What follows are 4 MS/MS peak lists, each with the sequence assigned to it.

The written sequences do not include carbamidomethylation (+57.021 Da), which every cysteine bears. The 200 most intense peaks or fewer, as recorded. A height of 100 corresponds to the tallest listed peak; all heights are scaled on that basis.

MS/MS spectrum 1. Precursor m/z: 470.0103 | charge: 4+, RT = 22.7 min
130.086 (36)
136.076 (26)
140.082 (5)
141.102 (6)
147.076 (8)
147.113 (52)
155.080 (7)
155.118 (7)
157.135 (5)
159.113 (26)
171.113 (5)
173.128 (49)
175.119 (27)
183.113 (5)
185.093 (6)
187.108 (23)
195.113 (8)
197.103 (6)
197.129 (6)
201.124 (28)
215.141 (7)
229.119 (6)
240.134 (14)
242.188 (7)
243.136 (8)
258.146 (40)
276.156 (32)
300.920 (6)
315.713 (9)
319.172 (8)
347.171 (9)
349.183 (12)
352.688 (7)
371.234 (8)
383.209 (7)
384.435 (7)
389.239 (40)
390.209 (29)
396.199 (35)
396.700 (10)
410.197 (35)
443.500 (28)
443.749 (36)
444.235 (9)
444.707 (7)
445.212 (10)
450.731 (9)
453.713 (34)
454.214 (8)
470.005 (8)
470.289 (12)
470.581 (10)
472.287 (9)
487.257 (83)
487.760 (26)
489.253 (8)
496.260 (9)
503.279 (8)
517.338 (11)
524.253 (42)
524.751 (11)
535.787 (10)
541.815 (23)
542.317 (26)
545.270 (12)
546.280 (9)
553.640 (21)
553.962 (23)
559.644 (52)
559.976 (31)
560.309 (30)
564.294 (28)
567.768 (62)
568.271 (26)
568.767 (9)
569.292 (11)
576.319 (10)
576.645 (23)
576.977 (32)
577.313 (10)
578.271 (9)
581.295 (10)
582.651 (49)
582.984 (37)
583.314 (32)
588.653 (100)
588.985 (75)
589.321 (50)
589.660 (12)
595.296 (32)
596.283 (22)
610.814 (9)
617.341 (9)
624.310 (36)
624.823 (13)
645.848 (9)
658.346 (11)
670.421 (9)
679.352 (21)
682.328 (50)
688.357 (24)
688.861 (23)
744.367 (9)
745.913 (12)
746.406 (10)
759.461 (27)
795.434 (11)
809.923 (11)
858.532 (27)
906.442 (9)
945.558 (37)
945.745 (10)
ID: LSSVDRHHSVEIKIEK
Confidence: very high
Calculated mass: 1876.0167 Da
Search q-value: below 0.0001
Organism: Homo sapiens
Fragment matches:
* 130.086 = y1-NH3
* 147.113 = y1
* 173.128 = a2
* 183.113 = b2-H2O
* 201.124 = b2
* 258.146 = y2-H2O
* 276.156 = y2
* 315.713 = y5^2+
* 371.234 = y3-H2O
* 389.239 = y3
* 517.338 = y4
* 541.815 = y9^2+
* 542.317 = y9^2+ 13C
* 559.644 = y14^3+
* 559.976 = y14^3+ 13C
* 560.309 = y14^3+ 13C2
* 588.653 = y15^3+
* 588.985 = y15^3+ 13C
* 589.321 = y15^3+ 13C2
* 589.660 = y15^3+ 13C3
* 624.310 = b11^2+
* 658.346 = b6
* 745.913 = y12^2+
* 759.461 = y6
* 795.434 = y13^2+
* 858.532 = y7
* 945.558 = y8

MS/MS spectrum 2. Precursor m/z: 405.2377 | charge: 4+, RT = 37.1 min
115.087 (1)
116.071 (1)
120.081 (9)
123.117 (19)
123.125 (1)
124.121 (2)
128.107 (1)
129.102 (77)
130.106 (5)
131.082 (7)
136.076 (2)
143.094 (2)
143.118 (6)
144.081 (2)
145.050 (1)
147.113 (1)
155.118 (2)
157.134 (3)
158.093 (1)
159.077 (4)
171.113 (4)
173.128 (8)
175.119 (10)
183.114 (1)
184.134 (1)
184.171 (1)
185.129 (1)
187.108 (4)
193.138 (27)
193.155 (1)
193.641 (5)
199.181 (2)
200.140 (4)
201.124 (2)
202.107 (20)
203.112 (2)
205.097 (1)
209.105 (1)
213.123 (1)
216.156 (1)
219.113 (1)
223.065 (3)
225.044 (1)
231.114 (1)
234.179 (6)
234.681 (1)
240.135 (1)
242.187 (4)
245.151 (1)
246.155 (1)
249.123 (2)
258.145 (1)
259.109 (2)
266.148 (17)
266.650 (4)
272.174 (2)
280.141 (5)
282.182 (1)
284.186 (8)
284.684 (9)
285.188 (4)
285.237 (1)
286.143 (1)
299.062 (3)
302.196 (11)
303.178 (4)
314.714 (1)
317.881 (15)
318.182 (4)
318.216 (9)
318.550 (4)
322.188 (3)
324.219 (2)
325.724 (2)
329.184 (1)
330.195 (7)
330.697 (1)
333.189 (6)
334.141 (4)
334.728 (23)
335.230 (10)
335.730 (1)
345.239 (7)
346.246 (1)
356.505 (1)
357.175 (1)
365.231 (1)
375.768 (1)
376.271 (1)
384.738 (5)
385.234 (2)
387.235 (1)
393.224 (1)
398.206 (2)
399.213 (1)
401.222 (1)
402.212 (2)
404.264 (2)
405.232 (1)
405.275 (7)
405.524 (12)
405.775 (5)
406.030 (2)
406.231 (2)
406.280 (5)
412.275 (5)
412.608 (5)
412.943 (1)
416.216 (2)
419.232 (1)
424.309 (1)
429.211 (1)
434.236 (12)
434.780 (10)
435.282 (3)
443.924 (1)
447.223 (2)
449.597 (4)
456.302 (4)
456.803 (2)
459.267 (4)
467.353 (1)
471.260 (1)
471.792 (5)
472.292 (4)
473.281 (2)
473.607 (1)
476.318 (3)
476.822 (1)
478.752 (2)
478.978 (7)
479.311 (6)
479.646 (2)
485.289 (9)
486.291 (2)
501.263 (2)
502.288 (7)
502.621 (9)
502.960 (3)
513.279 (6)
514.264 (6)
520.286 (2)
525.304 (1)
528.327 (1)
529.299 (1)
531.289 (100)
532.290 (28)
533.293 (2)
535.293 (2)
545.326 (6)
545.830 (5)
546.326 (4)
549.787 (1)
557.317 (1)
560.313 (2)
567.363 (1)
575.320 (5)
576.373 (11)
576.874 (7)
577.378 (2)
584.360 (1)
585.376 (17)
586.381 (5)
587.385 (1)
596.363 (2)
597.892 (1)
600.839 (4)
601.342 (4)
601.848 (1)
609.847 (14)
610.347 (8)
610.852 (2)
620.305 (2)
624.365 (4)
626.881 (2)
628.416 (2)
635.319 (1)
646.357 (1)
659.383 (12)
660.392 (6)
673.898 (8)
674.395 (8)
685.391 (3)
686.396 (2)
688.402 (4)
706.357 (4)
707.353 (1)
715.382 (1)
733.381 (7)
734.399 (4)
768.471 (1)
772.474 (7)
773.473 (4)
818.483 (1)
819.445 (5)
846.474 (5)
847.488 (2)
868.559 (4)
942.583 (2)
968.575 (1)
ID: LSAKEFGLLKPTSAR
Confidence: very high
Calculated mass: 1616.9250 Da
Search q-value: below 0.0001
Organism: Homo sapiens
Fragment matches:
* 120.081 = immonium F
* 158.093 = y1-NH3
* 173.128 = a2
* 175.119 = y1
* 183.114 = b2-H2O
* 201.124 = b2
* 266.148 = y5^2+
* 266.650 = y5^2+ 13C
* 286.143 = int(PTS)
* 318.182 = int(FGL)
* 329.184 = int(AKE)
* 330.195 = y6^2+
* 330.697 = y6^2+ 13C
* 333.189 = y3
* 334.141 = int(EFG)
* 357.175 = int(PTSA)
* 416.216 = int(SAKE)
* 434.236 = y4
* 447.223 = int(EFGL)
* 449.597 = y12^3+
* 471.792 = y9^2+
* 472.292 = y9^2+ 13C
* 473.281 = y13^3+
* 502.288 = y14^3+
* 502.621 = y14^3+ 13C
* 502.960 = y14^3+ 13C2
* 513.279 = y5-H2O
* 514.264 = y5-NH3
* 529.299 = b5
* 531.289 = y5
* 532.290 = y5 13C
* 533.293 = y5 13C2
* 545.326 = y10^2+
* 545.830 = y10^2+ 13C
* 546.326 = y10^2+ 13C2
* 600.839 = y11-H2O^2+
* 601.342 = y11-H2O^2+ 13C
* 601.848 = y11-H2O^2+ 13C2
* 609.847 = y11^2+
* 610.347 = y11^2+ 13C
* 610.852 = y11^2+ 13C2
* 659.383 = y6
* 660.392 = y6 13C
* 673.898 = y12^2+
* 674.395 = y12^2+ 13C
* 715.382 = b7-H2O
* 733.381 = b7
* 772.474 = y7
* 773.473 = y7 13C
* 818.483 = a8
* 846.474 = b8
* 942.583 = y9

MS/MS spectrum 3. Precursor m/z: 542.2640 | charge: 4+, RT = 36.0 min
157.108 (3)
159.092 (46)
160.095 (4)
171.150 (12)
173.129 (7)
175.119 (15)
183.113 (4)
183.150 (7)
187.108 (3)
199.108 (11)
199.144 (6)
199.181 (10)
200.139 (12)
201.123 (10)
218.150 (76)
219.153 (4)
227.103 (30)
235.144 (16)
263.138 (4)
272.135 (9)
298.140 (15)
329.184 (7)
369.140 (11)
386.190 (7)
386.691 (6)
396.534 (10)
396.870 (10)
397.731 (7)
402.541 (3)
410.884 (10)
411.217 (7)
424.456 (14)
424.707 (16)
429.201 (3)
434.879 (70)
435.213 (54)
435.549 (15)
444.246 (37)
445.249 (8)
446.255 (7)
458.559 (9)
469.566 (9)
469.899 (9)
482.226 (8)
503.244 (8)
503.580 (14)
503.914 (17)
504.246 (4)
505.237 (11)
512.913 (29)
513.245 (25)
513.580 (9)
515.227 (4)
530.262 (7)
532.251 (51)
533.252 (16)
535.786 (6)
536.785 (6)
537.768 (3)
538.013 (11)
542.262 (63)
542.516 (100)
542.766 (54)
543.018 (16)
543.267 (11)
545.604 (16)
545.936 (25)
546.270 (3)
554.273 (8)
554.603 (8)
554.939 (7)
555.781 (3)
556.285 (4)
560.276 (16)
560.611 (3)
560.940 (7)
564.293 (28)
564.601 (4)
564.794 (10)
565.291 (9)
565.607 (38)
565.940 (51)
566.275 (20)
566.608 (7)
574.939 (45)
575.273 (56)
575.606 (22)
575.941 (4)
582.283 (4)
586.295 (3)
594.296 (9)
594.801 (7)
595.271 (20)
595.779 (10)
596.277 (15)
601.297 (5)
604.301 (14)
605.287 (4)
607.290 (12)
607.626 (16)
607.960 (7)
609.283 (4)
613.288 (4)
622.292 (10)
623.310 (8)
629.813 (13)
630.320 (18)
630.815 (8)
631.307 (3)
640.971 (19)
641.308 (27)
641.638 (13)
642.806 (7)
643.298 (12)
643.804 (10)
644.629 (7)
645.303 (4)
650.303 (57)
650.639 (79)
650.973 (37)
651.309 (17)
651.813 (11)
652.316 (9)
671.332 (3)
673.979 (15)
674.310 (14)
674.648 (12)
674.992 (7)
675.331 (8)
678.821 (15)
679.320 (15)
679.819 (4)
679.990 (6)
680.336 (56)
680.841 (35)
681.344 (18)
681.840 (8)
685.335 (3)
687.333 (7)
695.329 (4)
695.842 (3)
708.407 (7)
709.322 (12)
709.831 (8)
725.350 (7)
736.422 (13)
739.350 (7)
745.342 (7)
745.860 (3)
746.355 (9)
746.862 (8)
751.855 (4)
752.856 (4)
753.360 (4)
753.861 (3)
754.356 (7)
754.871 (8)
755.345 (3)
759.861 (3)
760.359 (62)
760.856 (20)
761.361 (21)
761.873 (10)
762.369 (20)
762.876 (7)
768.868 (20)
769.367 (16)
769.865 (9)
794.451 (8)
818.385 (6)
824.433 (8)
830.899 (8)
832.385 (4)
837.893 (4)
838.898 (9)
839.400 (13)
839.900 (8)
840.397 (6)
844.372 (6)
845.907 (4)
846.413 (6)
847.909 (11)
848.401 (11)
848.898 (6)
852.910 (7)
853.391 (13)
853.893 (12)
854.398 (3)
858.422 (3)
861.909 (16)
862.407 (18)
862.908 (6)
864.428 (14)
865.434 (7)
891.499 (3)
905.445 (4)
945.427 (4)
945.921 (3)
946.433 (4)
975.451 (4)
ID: RPYDLDRRDDAYWPEAK
Confidence: very high
Calculated mass: 2165.0290 Da
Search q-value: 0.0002
Organism: Homo sapiens
Fragment matches:
* 159.092 = immonium W
* 160.095 = immonium W 13C
* 199.108 = int(PE-CO)
* 200.139 = y2-H2O
* 201.123 = y2-NH3
* 218.150 = y2
* 219.153 = y2 13C
* 227.103 = int(PE)
* 272.135 = int(DR)
* 298.140 = int(PEA)
* 329.184 = y3-H2O
* 396.534 = b9^3+
* 396.870 = b9^3+ 13C
* 434.879 = b10^3+
* 435.213 = b10^3+ 13C
* 435.549 = b10^3+ 13C2
* 444.246 = y4
* 445.249 = y4 13C
* 458.559 = b11^3+
* 469.566 = y11^3+
* 469.899 = y11^3+ 13C
* 503.244 = y16^4+
* 512.913 = b12^3+
* 513.245 = b12^3+ 13C
* 513.580 = b12^3+ 13C2
* 515.227 = b4-NH3
* 532.251 = b4
* 533.252 = b4 13C
* 536.785 = b8^2+
* 537.768 = precursor-H2O^4+
* 538.013 = precursor-NH3^4+
* 542.262 = precursor^4+
* 542.516 = precursor^4+ 13C
* 542.766 = precursor^4+ 13C2
* 543.018 = precursor^4+ 13C3
* 543.267 = int(DRRD)
* 545.604 = y13^3+
* 545.936 = y13^3+ 13C
* 546.270 = y13^3+ 13C2
* 574.939 = b13^3+
* 575.273 = b13^3+ 13C
* 575.606 = b13^3+ 13C2
* 575.941 = b13^3+ 13C3
* 594.296 = b9^2+
* 594.801 = b9^2+ 13C
* 607.290 = b14^3+
* 607.626 = b14^3+ 13C
* 607.960 = b14^3+ 13C2
* 630.320 = y5
* 642.806 = b10-H2O^2+
* 643.298 = b10-NH3^2+
* 643.804 = b10-NH3^2+ 13C
* 650.303 = b15^3+
* 650.639 = b15^3+ 13C
* 650.973 = b15^3+ 13C2
* 651.309 = b15^3+ 13C3
* 673.979 = b16^3+
* 674.310 = b16^3+ 13C
* 674.648 = b16^3+ 13C2
* 678.821 = b11-NH3^2+
* 679.320 = b11-NH3^2+ 13C
* 679.819 = b11-NH3^2+ 13C2
* 687.333 = b11^2+
* 695.329 = y11-NH3^2+
* 759.861 = b12-H2O^2+
* 760.359 = b6
* 761.361 = b6 13C
* 762.369 = b6 13C2
* 768.868 = b12^2+
* 769.367 = b12^2+ 13C
* 769.865 = b12^2+ 13C2
* 846.413 = y7-H2O
* 852.910 = b13-H2O^2+
* 853.391 = b13-NH3^2+
* 853.893 = b13-NH3^2+ 13C
* 854.398 = b13-NH3^2+ 13C2
* 861.909 = b13^2+
* 862.407 = b13^2+ 13C
* 862.908 = b13^2+ 13C2
* 864.428 = y7
* 865.434 = y7 13C

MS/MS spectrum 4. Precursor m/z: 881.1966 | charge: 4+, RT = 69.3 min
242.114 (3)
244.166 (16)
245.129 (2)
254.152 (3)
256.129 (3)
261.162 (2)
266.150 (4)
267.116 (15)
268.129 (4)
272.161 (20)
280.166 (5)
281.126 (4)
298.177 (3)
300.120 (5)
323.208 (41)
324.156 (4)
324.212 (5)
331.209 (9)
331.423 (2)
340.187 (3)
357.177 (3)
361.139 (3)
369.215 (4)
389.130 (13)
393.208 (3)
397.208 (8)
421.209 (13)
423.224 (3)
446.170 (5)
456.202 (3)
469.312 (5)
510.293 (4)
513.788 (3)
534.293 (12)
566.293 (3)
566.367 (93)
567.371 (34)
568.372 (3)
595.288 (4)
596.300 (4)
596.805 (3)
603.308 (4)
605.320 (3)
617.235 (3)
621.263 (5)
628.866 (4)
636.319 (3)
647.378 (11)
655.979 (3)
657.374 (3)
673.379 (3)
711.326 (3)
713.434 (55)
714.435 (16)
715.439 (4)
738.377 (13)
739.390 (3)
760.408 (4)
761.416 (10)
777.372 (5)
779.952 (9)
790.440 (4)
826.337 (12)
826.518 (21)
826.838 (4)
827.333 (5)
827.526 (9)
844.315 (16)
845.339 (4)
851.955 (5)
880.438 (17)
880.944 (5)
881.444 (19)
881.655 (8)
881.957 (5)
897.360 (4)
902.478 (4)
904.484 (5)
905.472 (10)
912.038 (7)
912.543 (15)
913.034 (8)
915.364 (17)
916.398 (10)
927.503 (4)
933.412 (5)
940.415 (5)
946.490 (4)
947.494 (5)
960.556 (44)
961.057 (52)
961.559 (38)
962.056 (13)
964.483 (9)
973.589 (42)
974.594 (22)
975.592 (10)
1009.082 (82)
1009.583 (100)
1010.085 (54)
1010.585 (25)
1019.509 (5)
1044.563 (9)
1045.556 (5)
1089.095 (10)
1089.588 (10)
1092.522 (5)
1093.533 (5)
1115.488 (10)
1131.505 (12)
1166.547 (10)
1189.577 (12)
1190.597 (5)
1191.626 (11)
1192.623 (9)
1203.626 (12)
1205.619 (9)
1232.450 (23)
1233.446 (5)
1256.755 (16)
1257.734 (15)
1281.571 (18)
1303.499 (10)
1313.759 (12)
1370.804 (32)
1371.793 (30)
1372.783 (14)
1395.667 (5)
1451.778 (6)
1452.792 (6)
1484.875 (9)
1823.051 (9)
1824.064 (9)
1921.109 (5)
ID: TVERKCCVECPPCPAPPVAGPSVFLFPPKPK
Confidence: high
Calculated mass: 3520.7492 Da
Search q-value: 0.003
Organism: Homo sapiens
Fragment matches:
* 242.114 = int(GPS)
* 244.166 = y2
* 266.150 = int(PAP)
* 323.208 = int(PPK)
* 324.212 = int(PPK) 13C
* 469.312 = y4
* 566.367 = y5
* 567.371 = y5 13C
* 568.372 = y5 13C2
* 628.866 = y11^2+
* 657.374 = y12^2+
* 713.434 = y6
* 714.435 = y6 13C
* 715.439 = y6 13C2
* 826.518 = y7
* 827.526 = y7 13C
* 973.589 = y8
* 974.594 = y8 13C
* 975.592 = y8 13C2
* 1093.533 = b29^3+
* 1256.755 = y11
* 1313.759 = y12

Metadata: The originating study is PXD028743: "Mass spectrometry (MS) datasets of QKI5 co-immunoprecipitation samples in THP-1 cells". The sample comes from Homo sapiens. The sample: strain: THP-1; material: nuclear lysate; treatment: anti-QKI5 immunoprecipitation. Peptides were produced with trypsin as the protease. Data were collected with HCD fragmentation on Q Exactive.